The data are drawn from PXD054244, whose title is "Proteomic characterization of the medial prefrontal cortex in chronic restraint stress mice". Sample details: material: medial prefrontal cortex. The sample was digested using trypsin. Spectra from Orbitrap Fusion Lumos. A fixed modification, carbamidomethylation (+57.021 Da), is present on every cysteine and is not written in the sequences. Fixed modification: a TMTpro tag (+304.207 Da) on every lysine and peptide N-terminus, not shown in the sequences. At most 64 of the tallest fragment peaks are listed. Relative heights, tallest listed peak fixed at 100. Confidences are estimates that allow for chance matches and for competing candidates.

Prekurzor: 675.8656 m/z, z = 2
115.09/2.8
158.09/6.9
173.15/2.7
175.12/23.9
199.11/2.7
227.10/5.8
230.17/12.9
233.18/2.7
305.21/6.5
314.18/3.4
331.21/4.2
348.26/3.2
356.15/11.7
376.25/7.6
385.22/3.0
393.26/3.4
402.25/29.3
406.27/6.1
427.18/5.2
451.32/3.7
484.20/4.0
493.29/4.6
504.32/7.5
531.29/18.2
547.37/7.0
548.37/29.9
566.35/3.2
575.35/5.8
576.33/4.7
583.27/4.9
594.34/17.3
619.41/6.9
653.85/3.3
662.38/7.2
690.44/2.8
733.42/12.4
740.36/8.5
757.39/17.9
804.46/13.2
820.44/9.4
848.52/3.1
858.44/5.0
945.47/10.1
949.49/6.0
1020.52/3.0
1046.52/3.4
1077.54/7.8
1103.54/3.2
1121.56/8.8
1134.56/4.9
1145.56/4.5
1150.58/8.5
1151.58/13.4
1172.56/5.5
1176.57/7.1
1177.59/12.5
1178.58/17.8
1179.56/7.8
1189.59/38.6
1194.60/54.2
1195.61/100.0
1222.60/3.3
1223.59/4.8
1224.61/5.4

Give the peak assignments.
y4	402.25
y1	175.12
y5	531.29
y7	757.39
b3	594.34
PEE internal	356.15
y9	945.47
b5	820.44
y7-NH3	740.36
b8	1077.54
y1-NH3	158.09
cleaved tag	305.21
b1	406.27
b6	949.49
PEEA internal	427.18
y8	858.44
PEEAGV internal	583.27
b3-H2O	576.33
b2	493.29
y3	331.21
PEEAG internal	484.20
y3-NH3	314.18
a3	566.35
b7	1020.52
y4-NH3	385.22

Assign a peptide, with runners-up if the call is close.
TSTPEEAGVR - firm

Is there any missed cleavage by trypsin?
No site was missed.